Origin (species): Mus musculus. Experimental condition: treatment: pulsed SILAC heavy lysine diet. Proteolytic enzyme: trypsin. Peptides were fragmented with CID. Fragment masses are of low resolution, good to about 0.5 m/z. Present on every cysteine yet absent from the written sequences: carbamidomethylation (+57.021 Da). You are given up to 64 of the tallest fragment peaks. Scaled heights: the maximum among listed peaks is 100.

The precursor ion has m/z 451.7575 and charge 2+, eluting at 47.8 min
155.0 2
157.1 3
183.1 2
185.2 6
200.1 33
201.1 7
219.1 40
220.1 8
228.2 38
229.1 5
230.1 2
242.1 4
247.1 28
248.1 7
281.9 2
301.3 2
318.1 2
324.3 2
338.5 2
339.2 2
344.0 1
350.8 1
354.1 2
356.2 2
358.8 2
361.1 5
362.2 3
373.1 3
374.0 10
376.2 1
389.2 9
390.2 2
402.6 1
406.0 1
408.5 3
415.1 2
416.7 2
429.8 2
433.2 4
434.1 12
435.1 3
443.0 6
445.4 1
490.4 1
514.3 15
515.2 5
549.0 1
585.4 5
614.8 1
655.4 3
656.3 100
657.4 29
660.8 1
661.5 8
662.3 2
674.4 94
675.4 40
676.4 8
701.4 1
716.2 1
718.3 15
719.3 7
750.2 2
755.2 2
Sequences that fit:
* FVADGIFK(+6) (prob. 0.99)
Formula: C38[13C]6H65N9O11
Monoisotopic mass: 901.5005 Da
Error: -0.0 ppm
Share of listed intensity explained: 33%
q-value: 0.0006
Protein: Small ribosomal subunit protein uS3 (Rps3, P62908)
Species: Mus musculus
Fragment annotation:
155.0 2 none
157.1 3 none
183.1 2 none
185.2 6 none
200.1 33 none
201.1 7 none
219.1 40 a2
220.1 8 none
228.2 38 none
229.1 5 none
230.1 2 none
242.1 4 none
247.1 28 b2
248.1 7 none
281.9 2 none
301.3 2 none
318.1 2 b3
324.3 2 none
338.5 2 none
339.2 2 none
344.0 1 none
350.8 1 none
354.1 2 none
356.2 2 none
358.8 2 none
361.1 5 none
362.2 3 none
373.1 3 none
374.0 10 none
376.2 1 none
389.2 9 none
390.2 2 none
402.6 1 none
406.0 1 none
408.5 3 none
415.1 2 none
416.7 2 none
429.8 2 none
433.2 4 b4
434.1 12 none
435.1 3 none
443.0 6 none
445.4 1 none
490.4 1 none
514.3 15 none
515.2 5 none
549.0 1 none
585.4 5 none
614.8 1 none
655.4 3 none
656.3 100 y6
657.4 29 y6 isotope
660.8 1 none
661.5 8 none
662.3 2 none
674.4 94 none
675.4 40 none
676.4 8 none
701.4 1 none
716.2 1 none
718.3 15 none
719.3 7 none
750.2 2 b7
755.2 2 none